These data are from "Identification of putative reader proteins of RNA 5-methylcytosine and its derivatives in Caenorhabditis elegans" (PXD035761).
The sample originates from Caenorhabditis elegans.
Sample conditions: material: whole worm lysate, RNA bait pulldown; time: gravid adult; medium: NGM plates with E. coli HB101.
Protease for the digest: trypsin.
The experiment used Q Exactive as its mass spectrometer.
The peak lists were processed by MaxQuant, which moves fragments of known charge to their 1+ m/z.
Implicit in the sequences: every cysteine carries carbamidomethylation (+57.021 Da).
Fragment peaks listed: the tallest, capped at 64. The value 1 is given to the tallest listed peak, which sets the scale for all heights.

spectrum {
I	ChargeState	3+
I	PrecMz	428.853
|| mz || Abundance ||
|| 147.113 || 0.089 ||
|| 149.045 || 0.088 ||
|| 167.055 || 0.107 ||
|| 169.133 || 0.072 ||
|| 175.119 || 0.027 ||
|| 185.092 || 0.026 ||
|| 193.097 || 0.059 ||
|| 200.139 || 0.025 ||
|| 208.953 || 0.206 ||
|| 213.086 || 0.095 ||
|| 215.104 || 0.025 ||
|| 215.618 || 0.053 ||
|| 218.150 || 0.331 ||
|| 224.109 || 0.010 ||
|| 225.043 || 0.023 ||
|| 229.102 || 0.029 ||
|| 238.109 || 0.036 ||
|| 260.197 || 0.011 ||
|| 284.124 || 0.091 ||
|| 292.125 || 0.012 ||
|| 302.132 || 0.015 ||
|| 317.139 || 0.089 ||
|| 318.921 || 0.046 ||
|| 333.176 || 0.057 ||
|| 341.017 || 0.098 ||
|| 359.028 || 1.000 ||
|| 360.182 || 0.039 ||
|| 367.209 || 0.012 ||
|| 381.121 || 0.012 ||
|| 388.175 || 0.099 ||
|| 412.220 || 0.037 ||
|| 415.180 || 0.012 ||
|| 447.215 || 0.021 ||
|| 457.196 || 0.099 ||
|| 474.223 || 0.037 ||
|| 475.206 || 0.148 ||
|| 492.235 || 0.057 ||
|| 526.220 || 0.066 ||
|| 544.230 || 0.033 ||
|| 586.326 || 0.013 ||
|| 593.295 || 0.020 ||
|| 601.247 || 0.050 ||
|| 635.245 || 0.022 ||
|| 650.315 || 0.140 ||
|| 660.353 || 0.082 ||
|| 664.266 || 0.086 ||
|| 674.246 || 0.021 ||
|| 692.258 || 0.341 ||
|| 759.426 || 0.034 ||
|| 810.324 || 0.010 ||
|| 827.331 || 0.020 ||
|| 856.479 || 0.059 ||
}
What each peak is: 147.11 -> y1 | 218.15 -> y2 | 333.18 -> y3 | 215.62 -> y4^2+ | 593.30 -> y5 | 650.32 -> y6 | 317.14 -> b2 | 388.18 -> b3 | 475.21 -> b4 | 238.11 -> b4^2+ | 635.25 -> b5 | 692.26 -> b6 | 200.14 -> y2-18 | 412.22 -> y4-18 | 457.20 -> b4-18 | 229.10 -> b4-18^2+ | 674.25 -> b6-18 | 360.18 -> a3 | 447.22 -> a4 | 664.27 -> a6 | 284.12 -> internal PDA | 381.12 -> internal CGY
Suggested sequence: RCASCGYPDAK (near certain, 99%)
Modified residues: only the fixed ones | Molecular formula: C51H81N17O18S2 | Theoretical neutral mass: 1283.5387 Da | Intensity explained: 44% | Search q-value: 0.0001